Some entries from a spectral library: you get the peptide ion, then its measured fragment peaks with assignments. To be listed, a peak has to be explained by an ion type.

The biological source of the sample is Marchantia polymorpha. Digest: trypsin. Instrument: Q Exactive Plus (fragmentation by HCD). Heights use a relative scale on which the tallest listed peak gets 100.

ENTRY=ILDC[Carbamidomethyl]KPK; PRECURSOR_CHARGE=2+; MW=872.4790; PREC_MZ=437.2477
|mass/charge|I(rel)|Annotation|
|:-:|:-:|:-:|
|129.102|100|y1-H2O|
|130.086|13|y1-NH3|
|133.043|6|imm C(cam)|
|147.113|22|y1|
|199.180|86|a2|
|226.155|8|y2-H2O|
|227.175|18|b2|
|244.165|26|y2|
|276.064|23|internal-DC[Carbamidomethyl]|
|289.133|19|internal-C[Carbamidomethyl]K|
|380.704|17|y6++|
|389.148|10|internal-LDC[Carbamidomethyl]|
|532.290|30|y4|
|647.316|98|y5|
|760.401|59|y6|
Certainty: high

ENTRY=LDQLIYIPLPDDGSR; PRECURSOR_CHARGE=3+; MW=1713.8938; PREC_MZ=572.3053
|mass/charge|I(rel)|Annotation|
|:-:|:-:|:-:|
|101.071|12|imm Q|
|136.075|23|imm Y|
|175.119|7|y1|
|183.149|34|internal-IP-CO|
|211.143|20|internal-IP|
|249.158|7|internal-IY-CO|
|277.153|5|internal-IY|
|319.172|21|y3|
|323.642|38|y6++|
|328.113|5|internal-PDD|
|357.176|19|b3|
|428.709|7|y8++|
|434.200|16|y4|
|470.260|22|b4|
|549.224|13|y5|
|583.340|13|b5|
|646.277|100|y6|
|746.402|27|b6|
|759.357|6|y7|
|856.413|59|y8|
|859.482|6|b7|
Certainty: high

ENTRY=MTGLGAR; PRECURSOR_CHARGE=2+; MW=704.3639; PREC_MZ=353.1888
|mass/charge|I(rel)|Annotation|
|:-:|:-:|:-:|
|104.053|64|imm M|
|131.081|5|internal-TG-CO|
|158.092|6|y1-NH3|
|159.076|3|internal-TG|
|175.118|13|y1|
|205.100|35|a2|
|215.084|3|b2-H2O|
|228.135|2|internal-GLG|
|229.130|2|y2-NH3|
|233.095|15|b2|
|246.156|2|y2|
|272.105|6|b3-H2O|
|286.149|8|y3-NH3|
|290.117|2|b3|
|303.177|22|y3|
|344.182|2|prec-H2O++|
|416.260|10|y4|
|456.251|3|y5-NH3|
|473.282|100|y5|
|556.320|4|y6-H2O|
|557.304|2|y6-NH3|
|574.330|79|y6|
Certainty: high

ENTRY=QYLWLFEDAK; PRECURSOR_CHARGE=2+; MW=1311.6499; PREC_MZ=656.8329
|mass/charge|I(rel)|Annotation|
|:-:|:-:|:-:|
|101.071|14|a1|
|102.055|8|imm E|
|120.081|25|imm F|
|129.102|27|y1-H2O|
|130.086|12|y1-NH3|
|136.075|24|imm Y|
|147.112|28|y1|
|159.091|100|imm W|
|200.138|11|y2-H2O|
|201.123|9|y2-NH3|
|218.149|58|y2|
|264.133|57|a2|
|272.175|14|internal-LW-CO|
|274.118|42|b2-H2O|
|275.100|9|b2-NH3|
|277.118|8|internal-FE|
|292.128|35|b2|
|300.170|23|internal-LW|
|333.175|32|y3|
|387.202|22|b3-H2O|
|388.186|13|b3-NH3|
|392.145|13|internal-FED|
|405.211|28|b3|
|462.218|23|y4|
|505.226|10|internal-LFED|
|573.280|12|b4-H2O|
|574.263|30|b4-NH3|
|609.286|82|y5|
|647.825|71|prec-H2O++|
|686.362|14|b5-H2O|
|722.369|97|y6|
|908.448|80|y7|
|1021.531|58|y8|
|1077.499|22|b8-H2O|
Certainty: high